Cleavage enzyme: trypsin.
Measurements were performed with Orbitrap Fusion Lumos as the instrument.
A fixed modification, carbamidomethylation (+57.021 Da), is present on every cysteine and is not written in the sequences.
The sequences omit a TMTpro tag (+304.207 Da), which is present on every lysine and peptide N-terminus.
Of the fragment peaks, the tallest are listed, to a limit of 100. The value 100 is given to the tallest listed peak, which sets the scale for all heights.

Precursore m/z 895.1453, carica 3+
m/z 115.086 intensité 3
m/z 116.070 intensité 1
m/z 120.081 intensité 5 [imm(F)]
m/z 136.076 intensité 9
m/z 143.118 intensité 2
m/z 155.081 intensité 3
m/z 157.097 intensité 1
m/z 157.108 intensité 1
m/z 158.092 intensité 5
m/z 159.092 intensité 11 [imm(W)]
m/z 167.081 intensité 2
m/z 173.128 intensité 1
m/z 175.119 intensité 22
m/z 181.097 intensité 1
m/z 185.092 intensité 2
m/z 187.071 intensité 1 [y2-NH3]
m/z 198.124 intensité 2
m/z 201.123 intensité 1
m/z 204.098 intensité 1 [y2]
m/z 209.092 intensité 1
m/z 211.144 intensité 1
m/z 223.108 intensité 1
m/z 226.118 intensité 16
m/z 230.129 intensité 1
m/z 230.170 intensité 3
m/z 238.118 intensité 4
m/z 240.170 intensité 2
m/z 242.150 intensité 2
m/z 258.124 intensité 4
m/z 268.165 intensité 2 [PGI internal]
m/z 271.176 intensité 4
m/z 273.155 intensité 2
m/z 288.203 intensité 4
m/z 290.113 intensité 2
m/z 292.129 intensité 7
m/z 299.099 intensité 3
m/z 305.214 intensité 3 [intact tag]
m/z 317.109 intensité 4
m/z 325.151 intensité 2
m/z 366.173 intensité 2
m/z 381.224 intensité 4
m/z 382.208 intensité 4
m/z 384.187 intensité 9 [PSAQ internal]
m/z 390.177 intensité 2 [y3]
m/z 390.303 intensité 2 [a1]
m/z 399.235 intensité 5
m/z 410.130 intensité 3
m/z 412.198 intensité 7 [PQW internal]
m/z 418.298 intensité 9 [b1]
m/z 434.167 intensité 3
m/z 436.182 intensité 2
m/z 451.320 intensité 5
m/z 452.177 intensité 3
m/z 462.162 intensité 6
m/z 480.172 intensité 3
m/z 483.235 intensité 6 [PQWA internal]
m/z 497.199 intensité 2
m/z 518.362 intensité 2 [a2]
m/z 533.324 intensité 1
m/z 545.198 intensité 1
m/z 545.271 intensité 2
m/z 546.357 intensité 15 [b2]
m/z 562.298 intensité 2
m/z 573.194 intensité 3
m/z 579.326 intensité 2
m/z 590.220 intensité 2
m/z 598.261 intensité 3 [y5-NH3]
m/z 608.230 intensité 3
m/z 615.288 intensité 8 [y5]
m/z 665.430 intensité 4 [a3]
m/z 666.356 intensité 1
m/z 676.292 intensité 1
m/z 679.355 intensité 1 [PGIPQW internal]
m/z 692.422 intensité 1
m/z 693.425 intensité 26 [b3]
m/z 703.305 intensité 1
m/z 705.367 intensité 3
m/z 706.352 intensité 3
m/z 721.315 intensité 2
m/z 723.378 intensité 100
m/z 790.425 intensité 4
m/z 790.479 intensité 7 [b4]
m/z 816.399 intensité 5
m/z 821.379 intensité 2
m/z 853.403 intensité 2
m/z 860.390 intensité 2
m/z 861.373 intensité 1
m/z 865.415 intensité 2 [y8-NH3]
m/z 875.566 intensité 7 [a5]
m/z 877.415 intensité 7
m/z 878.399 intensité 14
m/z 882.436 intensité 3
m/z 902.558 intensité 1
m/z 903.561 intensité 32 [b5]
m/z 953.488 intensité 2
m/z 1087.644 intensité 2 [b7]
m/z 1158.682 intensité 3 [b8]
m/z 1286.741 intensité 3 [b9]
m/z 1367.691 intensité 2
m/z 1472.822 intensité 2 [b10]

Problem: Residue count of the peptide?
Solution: Number of residues: 21.

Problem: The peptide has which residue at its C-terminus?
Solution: It is asparagine (N).

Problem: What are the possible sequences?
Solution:
1. LQFPLPSAQWSLEPGIPQWAN | 0.99